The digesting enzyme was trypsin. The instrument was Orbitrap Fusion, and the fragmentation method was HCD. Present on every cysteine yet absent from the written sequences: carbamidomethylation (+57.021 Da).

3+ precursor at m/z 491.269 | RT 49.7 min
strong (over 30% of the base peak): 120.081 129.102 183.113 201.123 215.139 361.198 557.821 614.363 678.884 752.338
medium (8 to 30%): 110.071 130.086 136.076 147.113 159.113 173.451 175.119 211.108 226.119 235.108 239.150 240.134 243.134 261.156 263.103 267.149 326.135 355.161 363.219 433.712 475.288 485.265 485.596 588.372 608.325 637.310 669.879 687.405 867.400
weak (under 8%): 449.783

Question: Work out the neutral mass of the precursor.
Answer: M = (m/z − 1.00728) × 3 = 1470.785 Da.

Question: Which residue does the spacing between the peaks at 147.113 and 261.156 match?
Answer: Gap 114.043: asparagine (N), residue mass 114.043.

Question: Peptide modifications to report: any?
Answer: No, nothing to report.

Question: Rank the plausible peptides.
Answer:
  QKDFIDHLLTNK - 0.99

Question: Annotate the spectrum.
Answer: 110.071 [imm H]; 120.081 [b2-H2O++]; 129.102 [y1-H2O]; 130.086 [y1-NH3]; 147.113 [y1]; 239.150 [b2-H2O]; 240.134 [b2-NH3]; 261.156 [y2]; 355.161 [b3-NH3]; 363.219 [y6++]; 433.712 [b7-H2O++]; 475.288 [y4]; 485.265 [p-H2O+++]; 485.596 [p-NH3+++]; 588.372 [y5]; 608.325 [y10++]; 867.400 [b7-NH3]

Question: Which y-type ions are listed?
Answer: y1, y2, y4, y5, y6 and y10.

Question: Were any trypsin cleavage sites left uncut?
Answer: 1, on the C-terminal side of K2.

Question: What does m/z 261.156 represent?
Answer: At m/z 261.156: y2, corresponding to the last 2 residues (NK), charge 1+.

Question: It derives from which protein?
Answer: Fumarate reductase flavoprotein subunit (frdA, A0AA86AJI6, Sulfurospirillum multivorans), residues 452 to 463.